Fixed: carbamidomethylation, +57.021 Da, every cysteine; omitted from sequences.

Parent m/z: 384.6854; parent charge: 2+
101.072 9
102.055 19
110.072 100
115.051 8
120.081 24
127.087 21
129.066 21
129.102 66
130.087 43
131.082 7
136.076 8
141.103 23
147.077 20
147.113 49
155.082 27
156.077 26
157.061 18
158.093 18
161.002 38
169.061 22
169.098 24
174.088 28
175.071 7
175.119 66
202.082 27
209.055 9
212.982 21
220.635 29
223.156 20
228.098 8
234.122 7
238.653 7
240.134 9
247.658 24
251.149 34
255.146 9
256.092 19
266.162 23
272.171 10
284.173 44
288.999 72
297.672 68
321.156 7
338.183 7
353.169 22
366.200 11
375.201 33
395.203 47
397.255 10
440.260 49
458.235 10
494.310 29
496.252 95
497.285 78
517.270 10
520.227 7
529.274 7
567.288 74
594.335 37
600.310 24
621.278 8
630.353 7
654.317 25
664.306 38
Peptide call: NSATGYR (prob. 0.99)
Error: +0.0 ppm
Matched intensity: 24%
Backbone bonds with an ion: 6 of 6
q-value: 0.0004
Protein: Leucyl-cystinyl aminopeptidase (LNPEP, Q9UIQ6)
Species: Homo sapiens
Measured neutral mass: 767.356 Da
Stretches of unproven order: none
Explained peaks: 175.119 y1; 338.183 y2; 395.203 y3; 496.252 y4; 567.288 y5; 654.317 y6; 202.082 b2; 158.093 y1-NH3; 321.156 y2-NH3; 256.092 b3-NH3; 174.088 a2; 136.076 immonium Y

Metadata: Sample species: Homo sapiens. Sample conditions: run type: fraction series; material: kidney cortex biopsy, pooled; fraction: gel slice 06. The proteins had been digested by trypsin. Note that the instrument was Q Exactive HF.